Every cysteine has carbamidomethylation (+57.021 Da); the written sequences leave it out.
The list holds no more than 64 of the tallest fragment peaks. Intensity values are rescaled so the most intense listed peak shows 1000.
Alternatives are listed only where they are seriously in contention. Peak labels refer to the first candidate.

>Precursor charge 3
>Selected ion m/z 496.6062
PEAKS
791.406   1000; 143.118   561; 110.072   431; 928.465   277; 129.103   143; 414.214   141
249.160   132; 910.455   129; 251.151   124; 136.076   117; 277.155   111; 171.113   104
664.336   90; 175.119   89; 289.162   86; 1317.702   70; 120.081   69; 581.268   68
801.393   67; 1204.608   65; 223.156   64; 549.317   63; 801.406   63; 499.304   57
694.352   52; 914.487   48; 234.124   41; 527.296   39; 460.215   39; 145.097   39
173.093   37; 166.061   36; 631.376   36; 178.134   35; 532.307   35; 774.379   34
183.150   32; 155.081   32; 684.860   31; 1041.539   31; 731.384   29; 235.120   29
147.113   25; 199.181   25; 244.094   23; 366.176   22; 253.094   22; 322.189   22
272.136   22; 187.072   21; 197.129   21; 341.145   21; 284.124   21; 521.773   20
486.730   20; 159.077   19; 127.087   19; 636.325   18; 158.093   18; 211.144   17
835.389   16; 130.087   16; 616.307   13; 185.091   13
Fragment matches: [(110.07, "immonium H"), (136.08, "immonium Y"), (143.12, "a2"), (158.09, "y1-NH3"), (171.11, "b2"), (175.12, "y1"), (183.15, "internal PI-CO"), (211.14, "internal PI"), (223.16, "internal LH-CO"), (235.12, "internal HP"), (244.09, "internal EN"), (249.16, "internal IY-CO"), (251.15, "internal LH"), (272.14, "y2-NH3"), (277.16, "internal IY"), (289.16, "y2"), (414.21, "internal YLH"), (527.30, "internal IYLH"), (581.27, "y4"), (694.35, "y5"), (774.38, "y6-NH3"), (791.41, "y6"), (910.46, "y7-H2O"), (928.47, "y7"), (1041.54, "y8"), (1204.61, "y9"), (1317.70, "y10")]
Proposed peptide: GIIYLHPIYENR (confidence 99%)
Modifications: none | Formula: C70H106N18O18 | Backbone bonds with an ion: 9 of 11 | Protein match: G domain-containing protein (SMACR_05289, A0A8S8ZJY5) | Protein's organism: Sordaria macrospora | Order not shown by the fragments: G1-I2, Y9-E10

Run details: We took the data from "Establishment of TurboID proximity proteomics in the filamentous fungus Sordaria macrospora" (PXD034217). Sample from Sordaria macrospora. Proteins were cut into peptides with trypsin. The instrument in this experiment was Q Exactive HF. Where isotope peaks gave a fragment's charge, it was converted to its singly charged m/z.